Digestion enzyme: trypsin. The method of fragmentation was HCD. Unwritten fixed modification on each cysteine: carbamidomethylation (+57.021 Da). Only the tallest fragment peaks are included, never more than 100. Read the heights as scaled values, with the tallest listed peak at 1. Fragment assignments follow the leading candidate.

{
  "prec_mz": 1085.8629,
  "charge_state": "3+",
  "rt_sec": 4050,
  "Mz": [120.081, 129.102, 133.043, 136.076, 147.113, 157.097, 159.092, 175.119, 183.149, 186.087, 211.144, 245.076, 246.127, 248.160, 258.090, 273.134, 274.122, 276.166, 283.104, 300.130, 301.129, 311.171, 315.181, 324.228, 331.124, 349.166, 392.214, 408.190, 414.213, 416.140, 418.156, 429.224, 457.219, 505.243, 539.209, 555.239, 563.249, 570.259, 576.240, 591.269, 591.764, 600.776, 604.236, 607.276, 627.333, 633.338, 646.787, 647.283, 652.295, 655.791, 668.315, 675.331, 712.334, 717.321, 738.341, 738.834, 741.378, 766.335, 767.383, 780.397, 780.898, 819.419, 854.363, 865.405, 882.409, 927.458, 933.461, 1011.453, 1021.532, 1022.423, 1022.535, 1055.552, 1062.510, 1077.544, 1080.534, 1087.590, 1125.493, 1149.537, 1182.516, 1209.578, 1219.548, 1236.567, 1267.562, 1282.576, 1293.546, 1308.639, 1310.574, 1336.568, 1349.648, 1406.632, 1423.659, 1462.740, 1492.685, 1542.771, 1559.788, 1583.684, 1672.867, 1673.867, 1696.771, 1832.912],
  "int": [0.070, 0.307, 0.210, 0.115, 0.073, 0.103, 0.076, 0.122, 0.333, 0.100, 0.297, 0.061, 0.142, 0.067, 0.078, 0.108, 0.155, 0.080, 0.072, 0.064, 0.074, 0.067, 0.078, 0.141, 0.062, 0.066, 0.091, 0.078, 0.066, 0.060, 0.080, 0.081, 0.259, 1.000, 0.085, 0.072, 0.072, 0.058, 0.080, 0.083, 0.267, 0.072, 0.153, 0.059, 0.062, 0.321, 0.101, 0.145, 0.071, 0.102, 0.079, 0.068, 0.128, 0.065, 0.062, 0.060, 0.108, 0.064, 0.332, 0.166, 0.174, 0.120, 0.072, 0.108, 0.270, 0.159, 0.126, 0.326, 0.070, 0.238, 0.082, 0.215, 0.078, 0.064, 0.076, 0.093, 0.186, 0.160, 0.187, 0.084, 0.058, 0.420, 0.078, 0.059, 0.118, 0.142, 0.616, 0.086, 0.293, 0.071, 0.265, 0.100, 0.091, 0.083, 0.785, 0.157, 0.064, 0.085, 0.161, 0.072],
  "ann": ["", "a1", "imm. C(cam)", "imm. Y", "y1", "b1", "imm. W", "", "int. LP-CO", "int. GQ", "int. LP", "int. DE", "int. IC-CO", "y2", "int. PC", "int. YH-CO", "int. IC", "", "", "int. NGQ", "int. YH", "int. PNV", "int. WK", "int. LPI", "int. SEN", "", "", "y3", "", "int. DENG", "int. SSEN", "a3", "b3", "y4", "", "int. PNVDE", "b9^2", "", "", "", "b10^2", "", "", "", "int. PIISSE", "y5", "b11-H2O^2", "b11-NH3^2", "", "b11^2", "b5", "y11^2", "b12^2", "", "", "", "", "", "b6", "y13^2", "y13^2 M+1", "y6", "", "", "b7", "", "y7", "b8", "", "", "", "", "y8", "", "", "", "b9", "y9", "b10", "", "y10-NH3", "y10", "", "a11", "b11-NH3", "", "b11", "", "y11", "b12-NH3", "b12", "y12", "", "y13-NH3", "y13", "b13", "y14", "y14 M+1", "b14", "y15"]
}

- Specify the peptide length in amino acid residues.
  27 amino acid residues.

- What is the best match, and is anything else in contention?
  [+43.0058]-IYHPNVDENGQICLPIISSENWKPCTK
Confidence: almost certain, 99%
Not ruled out: none found